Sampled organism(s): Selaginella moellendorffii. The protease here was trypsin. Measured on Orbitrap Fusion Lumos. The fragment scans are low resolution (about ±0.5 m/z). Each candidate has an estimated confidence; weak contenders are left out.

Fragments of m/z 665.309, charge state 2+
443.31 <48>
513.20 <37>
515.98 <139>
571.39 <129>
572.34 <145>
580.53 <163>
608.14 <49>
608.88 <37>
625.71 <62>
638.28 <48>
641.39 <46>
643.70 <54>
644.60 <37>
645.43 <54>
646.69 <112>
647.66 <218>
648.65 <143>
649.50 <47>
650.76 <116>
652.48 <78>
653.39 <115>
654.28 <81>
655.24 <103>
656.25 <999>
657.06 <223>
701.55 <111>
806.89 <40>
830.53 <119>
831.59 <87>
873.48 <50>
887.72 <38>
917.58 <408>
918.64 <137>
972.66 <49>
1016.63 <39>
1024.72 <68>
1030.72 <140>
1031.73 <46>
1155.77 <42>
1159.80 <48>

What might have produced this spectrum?
GLELSEEEHMR (confident, 99%)

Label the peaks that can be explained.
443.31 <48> y3
513.20 <37> unknown
515.98 <139> y8^2
571.39 <129> unknown
572.34 <145> y4
580.53 <163> y9^2
608.14 <49> unknown
608.88 <37> unknown
625.71 <62> unknown
638.28 <48> unknown
641.39 <46> unknown
643.70 <54> unknown
644.60 <37> unknown
645.43 <54> unknown
646.69 <112> unknown
647.66 <218> unknown
648.65 <143> unknown
649.50 <47> unknown
650.76 <116> unknown
652.48 <78> unknown
653.39 <115> unknown
654.28 <81> unknown
655.24 <103> unknown
656.25 <999> prec-H2O^2
657.06 <223> unknown
701.55 <111> y5
806.89 <40> unknown
830.53 <119> y6
831.59 <87> unknown
873.48 <50> unknown
887.72 <38> b8
917.58 <408> y7
918.64 <137> y7 M+1
972.66 <49> unknown
1016.63 <39> unknown
1024.72 <68> b9
1030.72 <140> y8
1031.73 <46> y8 M+1
1155.77 <42> b10
1159.80 <48> y9

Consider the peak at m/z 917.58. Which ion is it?
The m/z 917.58 peak is y7, meaning the last 7 residues (SEEEHMR), charge 1+.

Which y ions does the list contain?
y3, y4, y5, y6, y7, y8 and y9.